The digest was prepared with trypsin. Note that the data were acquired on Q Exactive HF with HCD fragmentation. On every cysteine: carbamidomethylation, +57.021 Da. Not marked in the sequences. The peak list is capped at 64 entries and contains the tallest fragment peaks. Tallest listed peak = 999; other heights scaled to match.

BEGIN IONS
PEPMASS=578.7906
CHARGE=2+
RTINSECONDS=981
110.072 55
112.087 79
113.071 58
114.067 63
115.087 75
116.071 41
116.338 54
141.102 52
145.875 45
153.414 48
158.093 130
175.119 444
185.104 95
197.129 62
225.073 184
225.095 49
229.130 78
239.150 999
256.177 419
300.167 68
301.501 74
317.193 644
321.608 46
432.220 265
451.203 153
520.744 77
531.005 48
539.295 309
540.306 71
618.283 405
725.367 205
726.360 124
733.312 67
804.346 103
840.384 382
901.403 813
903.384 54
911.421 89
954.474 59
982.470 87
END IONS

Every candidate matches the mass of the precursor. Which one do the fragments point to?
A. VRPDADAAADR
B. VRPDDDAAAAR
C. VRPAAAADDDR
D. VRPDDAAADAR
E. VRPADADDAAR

Best fit: E
Totals of matched b and y ions: 10 for A, 9 for B, 7 for C, 9 for D and 13 for E.

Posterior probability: 0.99
Peak labels: 112.087 = imm R-NH3, 158.093 = y1-NH3, 175.119 = y1, 229.130 = y2-NH3, 239.150 = b2-NH3, 256.177 = b2, 300.167 = y3-NH3, 317.193 = y3, 432.220 = y4, 451.203 = y9²⁺, 520.744 = y10-NH3²⁺, 539.295 = b5, 618.283 = y6, 733.312 = y7, 804.346 = y8, 840.384 = b8, 901.403 = y9, 911.421 = b9, 982.470 = b10